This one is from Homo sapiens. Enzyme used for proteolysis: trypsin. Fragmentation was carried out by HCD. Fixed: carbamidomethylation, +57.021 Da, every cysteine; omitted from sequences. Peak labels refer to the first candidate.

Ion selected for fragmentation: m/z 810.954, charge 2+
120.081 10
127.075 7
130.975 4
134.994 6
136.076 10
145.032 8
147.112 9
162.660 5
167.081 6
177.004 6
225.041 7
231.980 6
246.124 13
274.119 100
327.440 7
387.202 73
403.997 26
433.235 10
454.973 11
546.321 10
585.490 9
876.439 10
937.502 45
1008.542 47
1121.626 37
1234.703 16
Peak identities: 147.112 y1; 433.235 y4; 546.321 y5; 937.502 y8; 1008.542 y9; 1121.626 y10; 1234.703 y11; 274.119 b2; 387.202 b3; 246.124 a2; 136.076 Y immonium
Possible peptides:
* SWLLLADIYIQSAK 0.99
Formula: C77H121N17O21
Calculated mass: 1619.8923 Da
Protein: Tetratricopeptide repeat protein 21B (TTC21B, Q7Z4L5)
Protein positions: 1199-1212
Observed mass: 1619.893 Da